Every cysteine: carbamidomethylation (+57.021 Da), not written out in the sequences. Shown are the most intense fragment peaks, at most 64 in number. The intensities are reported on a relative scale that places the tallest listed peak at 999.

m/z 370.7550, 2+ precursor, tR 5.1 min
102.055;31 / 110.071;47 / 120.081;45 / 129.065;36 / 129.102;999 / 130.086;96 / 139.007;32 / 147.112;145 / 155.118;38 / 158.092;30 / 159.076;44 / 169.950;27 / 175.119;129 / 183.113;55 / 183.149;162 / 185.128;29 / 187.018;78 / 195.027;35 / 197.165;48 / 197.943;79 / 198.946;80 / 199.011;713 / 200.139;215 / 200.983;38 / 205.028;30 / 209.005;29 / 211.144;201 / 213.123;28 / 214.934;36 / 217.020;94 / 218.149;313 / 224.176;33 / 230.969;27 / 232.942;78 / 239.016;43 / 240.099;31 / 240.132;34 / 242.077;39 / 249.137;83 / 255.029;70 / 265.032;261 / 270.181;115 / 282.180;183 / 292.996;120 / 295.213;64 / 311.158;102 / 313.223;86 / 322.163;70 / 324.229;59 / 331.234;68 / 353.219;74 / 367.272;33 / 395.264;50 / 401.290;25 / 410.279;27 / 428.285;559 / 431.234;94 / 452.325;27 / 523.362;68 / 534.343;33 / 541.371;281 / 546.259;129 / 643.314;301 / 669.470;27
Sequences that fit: {"AKLPLAK": 0.99}
Mods: none
Error: -0.2 ppm
Share of listed intensity explained: 46%
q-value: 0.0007
Neutral mass: 739.495 Da
Order not fixed by the main ion series: none
Identified fragments:
102.055;31 "?" / 110.071;47 "?" / 120.081;45 "?" / 129.065;36 "?" / 129.102;999 "y1-H2O+" / 130.086;96 "y1-NH3+" / 139.007;32 "?" / 147.112;145 "y1+" / 155.118;38 "?" / 158.092;30 "?" / 159.076;44 "?" / 169.950;27 "?" / 175.119;129 "?" / 183.113;55 "b2-NH3+" / 183.149;162 "?" / 185.128;29 "?" / 187.018;78 "?" / 195.027;35 "?" / 197.165;48 "?" / 197.943;79 "?" / 198.946;80 "?" / 199.011;713 "?" / 200.139;215 "b2+" / 200.983;38 "?" / 205.028;30 "?" / 209.005;29 "?" / 211.144;201 "?" / 213.123;28 "?" / 214.934;36 "?" / 217.020;94 "?" / 218.149;313 "y2+" / 224.176;33 "?" / 230.969;27 "?" / 232.942;78 "?" / 239.016;43 "?" / 240.099;31 "?" / 240.132;34 "?" / 242.077;39 "?" / 249.137;83 "?" / 255.029;70 "?" / 265.032;261 "?" / 270.181;115 "?" / 282.180;183 "int(PLA)" / 292.996;120 "?" / 295.213;64 "b3-H2O+" / 311.158;102 "?" / 313.223;86 "b3+" / 322.163;70 "?" / 324.229;59 "int(LPL)" / 331.234;68 "y3+" / 353.219;74 "?" / 367.272;33 "?" / 395.264;50 "int(LPLA)" / 401.290;25 "?" / 410.279;27 "b4+" / 428.285;559 "y4+" / 431.234;94 "?" / 452.325;27 "int(KLPL)" / 523.362;68 "b5+" / 534.343;33 "?" / 541.371;281 "y5+" / 546.259;129 "?" / 643.314;301 "?" / 669.470;27 "y6+"

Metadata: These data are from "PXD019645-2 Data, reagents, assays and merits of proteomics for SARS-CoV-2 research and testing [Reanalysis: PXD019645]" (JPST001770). The sample was digested using trypsin. Instrument: Orbitrap Fusion Lumos.